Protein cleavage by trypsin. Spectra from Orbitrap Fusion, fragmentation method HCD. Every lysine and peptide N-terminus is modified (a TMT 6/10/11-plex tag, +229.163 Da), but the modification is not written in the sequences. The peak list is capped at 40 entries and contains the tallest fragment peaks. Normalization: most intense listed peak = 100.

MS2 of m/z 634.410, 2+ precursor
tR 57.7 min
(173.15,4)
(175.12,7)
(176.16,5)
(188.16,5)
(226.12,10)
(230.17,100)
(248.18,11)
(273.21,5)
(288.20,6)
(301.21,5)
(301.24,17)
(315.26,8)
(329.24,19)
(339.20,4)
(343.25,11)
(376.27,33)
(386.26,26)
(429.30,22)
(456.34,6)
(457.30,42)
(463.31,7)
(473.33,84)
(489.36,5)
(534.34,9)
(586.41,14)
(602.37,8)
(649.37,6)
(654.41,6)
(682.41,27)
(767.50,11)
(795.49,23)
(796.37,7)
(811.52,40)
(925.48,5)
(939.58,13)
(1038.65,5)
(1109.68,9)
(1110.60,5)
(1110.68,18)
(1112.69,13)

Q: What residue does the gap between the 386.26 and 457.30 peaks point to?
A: The match is alanine (A): gap 71.04, residue mass 71.04.

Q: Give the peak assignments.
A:
376.27	y_1 +K
473.33	y_2 +P
586.41	y_3 +L
811.52	y_5 +PQ
939.58	y_7 +GA
329.24	b_1 +V
386.26	b_2 +G
457.30	b_3 +A
682.41	b_5 +PQ
795.49	b_6 +L
301.24	a_1
429.30	a_3
654.41	a_5
767.50	a_6
226.12	internal PQ
339.20	internal PQL
230.17	whole tag

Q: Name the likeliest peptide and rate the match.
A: VGAPQLPK (prob. 0.99)

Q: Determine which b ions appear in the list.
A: b1, b2, b3, b5 and b6.